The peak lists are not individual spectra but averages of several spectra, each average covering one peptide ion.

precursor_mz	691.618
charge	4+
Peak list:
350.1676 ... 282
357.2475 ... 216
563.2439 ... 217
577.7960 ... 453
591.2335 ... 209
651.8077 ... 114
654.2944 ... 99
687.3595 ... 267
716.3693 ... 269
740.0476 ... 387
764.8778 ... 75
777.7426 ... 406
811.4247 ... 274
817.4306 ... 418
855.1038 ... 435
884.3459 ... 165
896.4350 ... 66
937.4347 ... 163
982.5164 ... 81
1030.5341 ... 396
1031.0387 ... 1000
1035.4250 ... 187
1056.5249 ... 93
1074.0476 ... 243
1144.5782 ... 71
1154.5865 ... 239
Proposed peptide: TVMTLASPDSKPEDLNRPGHIFPLK, 90%
Molecular formula: C123H199N33O37S | Monoisotopic mass: 2762.4425 Da | Order not shown by the fragments: T1-V2, A6-S7, P8-F22, P23-K25
Peak labels: 357.2475: y3; 1030.5341: y18(2+); 687.3595: y18(3+); 740.0476: y20(3+); 777.7426: y21(3+); 811.4247: y22(3+); 855.1038: y23(3+); 654.2944: int. PDSKPE

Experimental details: Sample origin: Zea mays. Note that fragmentation was by CID.